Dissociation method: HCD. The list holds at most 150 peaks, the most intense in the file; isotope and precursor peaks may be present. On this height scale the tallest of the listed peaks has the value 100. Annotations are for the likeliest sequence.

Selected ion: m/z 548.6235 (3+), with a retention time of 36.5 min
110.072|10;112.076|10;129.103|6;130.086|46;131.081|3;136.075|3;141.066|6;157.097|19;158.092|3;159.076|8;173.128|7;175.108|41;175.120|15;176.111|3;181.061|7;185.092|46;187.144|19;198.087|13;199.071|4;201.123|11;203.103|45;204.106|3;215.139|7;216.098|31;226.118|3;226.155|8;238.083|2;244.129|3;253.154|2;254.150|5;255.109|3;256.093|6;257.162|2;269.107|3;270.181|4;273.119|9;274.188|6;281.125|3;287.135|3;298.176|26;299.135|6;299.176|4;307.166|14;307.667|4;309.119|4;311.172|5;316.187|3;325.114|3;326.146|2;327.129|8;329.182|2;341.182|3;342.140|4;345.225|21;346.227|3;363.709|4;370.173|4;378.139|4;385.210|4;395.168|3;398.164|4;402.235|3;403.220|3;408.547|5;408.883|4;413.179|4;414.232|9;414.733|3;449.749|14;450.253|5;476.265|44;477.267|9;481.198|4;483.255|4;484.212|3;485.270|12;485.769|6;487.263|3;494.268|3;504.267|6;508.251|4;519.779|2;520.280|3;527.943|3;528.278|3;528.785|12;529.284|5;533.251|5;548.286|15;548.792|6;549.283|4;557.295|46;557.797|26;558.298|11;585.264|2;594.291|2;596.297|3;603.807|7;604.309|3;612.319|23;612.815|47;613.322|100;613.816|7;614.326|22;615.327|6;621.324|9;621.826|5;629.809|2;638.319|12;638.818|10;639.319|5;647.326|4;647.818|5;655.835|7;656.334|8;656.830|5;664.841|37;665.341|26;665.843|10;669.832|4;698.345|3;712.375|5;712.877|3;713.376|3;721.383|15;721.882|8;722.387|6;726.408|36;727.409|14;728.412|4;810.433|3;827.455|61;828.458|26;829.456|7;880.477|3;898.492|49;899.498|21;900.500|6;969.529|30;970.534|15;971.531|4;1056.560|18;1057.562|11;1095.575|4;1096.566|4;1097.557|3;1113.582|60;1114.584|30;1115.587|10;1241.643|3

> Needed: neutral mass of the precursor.
M = (m/z − 1.00728) × 3 = 1642.849 Da.

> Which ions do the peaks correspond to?
175.120  y1
274.188  y2
345.225  y3
476.265  y4
613.322  y5
307.166  y5(2+)
726.408  y6
363.709  y6(2+)
827.455  y7
414.232  y7(2+)
898.492  y8
449.749  y8(2+)
969.529  y9
485.270  y9(2+)
1056.560  y10
528.785  y10(2+)
1113.582  y11
557.295  y11(2+)
1241.643  y12
621.324  y12(2+)
664.841  y13(2+)
721.383  y14(2+)
203.103  b2
316.187  b3
403.220  b4
158.092  y1-NH3
257.162  y2-NH3
596.297  y5-NH3
810.433  y7-NH3
880.477  y8-H2O
519.779  y10-H2O(2+)
1095.575  y11-H2O
1096.566  y11-NH3
612.319  y12-H2O(2+)
612.815  y12-NH3(2+)
655.835  y13-H2O(2+)
656.334  y13-NH3(2+)
712.375  y14-H2O(2+)
185.092  b2-H2O
298.176  b3-H2O
385.210  b4-H2O
175.108  a2
131.081  int(SA-CO)
141.066  int(SA-H2O)
159.076  int(SA)
173.128  int(LS-CO)
187.144  int(TL-CO)
198.087  int(SQ-H2O)
201.123  int(LS)
215.139  int(TL)
216.098  int(SQ)
226.118  int(AAT-H2O)
244.129  int(AAT)
255.109  int(SQG-H2O)
269.107  int(HM)
273.119  int(SQG)
287.135  int(GSAA)
311.172  int(LSQ-H2O)
329.182  int(LSQ)
110.072  imm. H
176.111  a2 13C
204.106  b2 13C
307.667  y5(2+) 13C
346.227  y3 13C
414.733  y7(2+) 13C
450.253  y8(2+) 13C
477.267  y4 13C
485.769  y9(2+) 13C
520.280  y10-H2O(2+) 13C
529.284  y10(2+) 13C
557.797  y11(2+) 13C
558.298  y11(2+) 13C2
614.326  y5 13C
615.327  y5 13C2
621.826  y12(2+) 13C
656.830  y13-NH3(2+) 13C
665.341  y13(2+) 13C
665.843  y13(2+) 13C2
712.877  y14-H2O(2+) 13C
713.376  y14-H2O(2+) 13C2
721.882  y14(2+) 13C
722.387  y14(2+) 13C2
727.409  y6 13C
728.412  y6 13C2
828.458  y7 13C
829.456  y7 13C2
899.498  y8 13C
900.500  y8 13C2
970.534  y9 13C
971.531  y9 13C2
1057.562  y10 13C
1114.584  y11 13C
1115.587  y11 13C2

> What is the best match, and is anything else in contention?
TTLSQGSAATLHMAVR, probability 99%

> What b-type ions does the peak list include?
b2, b3 and b4.

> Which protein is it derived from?
Carbohydrate sulfotransferase 6 (CHST6, Q9GZX3), residues 78 to 93; number of other genes with the same peptide: 1.